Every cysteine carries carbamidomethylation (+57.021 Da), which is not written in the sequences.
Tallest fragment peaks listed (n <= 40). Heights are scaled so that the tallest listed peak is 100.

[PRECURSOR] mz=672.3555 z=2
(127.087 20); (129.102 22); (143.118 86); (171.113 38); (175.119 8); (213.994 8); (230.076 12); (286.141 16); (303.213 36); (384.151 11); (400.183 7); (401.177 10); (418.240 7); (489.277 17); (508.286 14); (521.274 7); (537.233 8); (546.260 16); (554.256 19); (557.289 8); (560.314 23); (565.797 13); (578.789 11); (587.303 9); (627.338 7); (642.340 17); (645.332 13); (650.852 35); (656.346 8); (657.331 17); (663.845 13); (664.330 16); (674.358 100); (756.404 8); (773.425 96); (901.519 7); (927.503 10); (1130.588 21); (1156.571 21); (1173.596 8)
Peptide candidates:
1. AVDNK[Carbamyl]VNAADRK, 90%
Modified residues: carbamylation on K5; Molecular formula: C54H94N20O20; Calculated mass: 1342.6953 Da; Matched intensity: 73%; Bonds covered: 9 of 11; Taxon: Dreissena polymorpha; Residues whose order the peaks leave open: A1-V2, R11-K12
Labelled peaks:
(127.087 20) = ?; (129.102 22) = y1-H2O; (143.118 86) = a2; (171.113 38) = b2; (175.119 8) = ?; (213.994 8) = ?; (230.076 12) = int. DN; (286.141 16) = b3; (303.213 36) = y2; (384.151 11) = ?; (400.183 7) = b4; (401.177 10) = int. DNK[Carbamyl]; (418.240 7) = y3; (489.277 17) = y4; (508.286 14) = ?; (521.274 7) = y9-NH3++; (537.233 8) = ?; (546.260 16) = ?; (554.256 19) = b5-NH3; (557.289 8) = ?; (560.314 23) = y5; (565.797 13) = ?; (578.789 11) = y10-NH3++; (587.303 9) = y10++; (627.338 7) = ?; (642.340 17) = ?; (645.332 13) = ?; (650.852 35) = ?; (656.346 8) = y6-H2O; (657.331 17) = y6-NH3; (663.845 13) = parent-NH3++; (664.330 16) = ?; (674.358 100) = y6; (756.404 8) = y7-NH3; (773.425 96) = y7; (901.519 7) = ?; (927.503 10) = y8-NH3; (1130.588 21) = ?; (1156.571 21) = y10-NH3; (1173.596 8) = y10

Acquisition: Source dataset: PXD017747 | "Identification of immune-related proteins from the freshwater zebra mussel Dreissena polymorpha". The sample is from Dreissena polymorpha. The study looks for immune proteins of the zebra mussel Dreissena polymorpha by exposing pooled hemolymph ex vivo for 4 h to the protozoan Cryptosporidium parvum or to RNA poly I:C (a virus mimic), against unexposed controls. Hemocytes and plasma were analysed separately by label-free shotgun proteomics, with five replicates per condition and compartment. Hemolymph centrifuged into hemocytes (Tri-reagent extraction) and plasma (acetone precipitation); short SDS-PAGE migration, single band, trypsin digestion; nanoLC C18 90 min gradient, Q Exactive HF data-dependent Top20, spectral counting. The proteins had been digested by trypsin. Mass spectrometer: Q Exactive HF.